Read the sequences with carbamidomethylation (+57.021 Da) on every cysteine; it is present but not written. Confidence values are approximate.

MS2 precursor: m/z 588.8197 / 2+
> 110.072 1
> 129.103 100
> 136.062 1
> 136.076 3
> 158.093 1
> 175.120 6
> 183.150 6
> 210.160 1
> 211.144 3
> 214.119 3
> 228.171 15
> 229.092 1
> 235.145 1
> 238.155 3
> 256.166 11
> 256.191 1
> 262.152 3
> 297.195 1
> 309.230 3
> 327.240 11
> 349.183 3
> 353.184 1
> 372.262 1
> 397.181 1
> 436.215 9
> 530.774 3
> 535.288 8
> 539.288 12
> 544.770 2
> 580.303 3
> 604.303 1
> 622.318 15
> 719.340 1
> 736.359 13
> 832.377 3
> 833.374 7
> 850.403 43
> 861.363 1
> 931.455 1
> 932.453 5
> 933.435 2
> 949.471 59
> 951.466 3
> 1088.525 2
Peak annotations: y1 = 175.12; y2 = 262.15; y3 = 349.18; y4 = 436.22; y5 = 535.29; y6 = 622.32; y7 = 736.36; y8 = 850.40; y9 = 949.47; y10(2+) = 539.29; b2 = 228.17; b3 = 327.24; y1-17 = 158.09; y6-18 = 604.30; y7-17 = 719.34; y8-17 = 833.37; y9-18 = 931.46; y9-17 = 932.45; y10-17(2+) = 530.77; b2-18 = 210.16; b2-17 = 211.14; b3-18 = 309.23; parent-17(2+) = 580.30; int VN = 214.12; int NN = 229.09
Putative peptide: VKVNNSVSSSR [99%]
Formula: C47H85N17O18 | Monoisotopic mass: 1175.6258 Da | Precursor mass error: -0.9 ppm | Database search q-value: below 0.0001 | From protein: Ribosomal protein L26 (NCU03565, Q1K4V7) | Protein positions: 2-12 | Protein's organism: Neurospora crassa | Neutral mass: 1175.625 Da | Residues the ladder does not order: none

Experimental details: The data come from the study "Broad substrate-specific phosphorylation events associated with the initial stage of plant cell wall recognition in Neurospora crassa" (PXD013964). Sample organism: Neurospora crassa. Sample conditions: strain: FGSC 2489; genotype: wild type; medium: Vogel's salts, pre-grown on 2% sucrose; treatment: cellobiose; dose: 0.5%; time: 2 minute. The proteins had been digested by trypsin. The spectra were recorded on Q Exactive.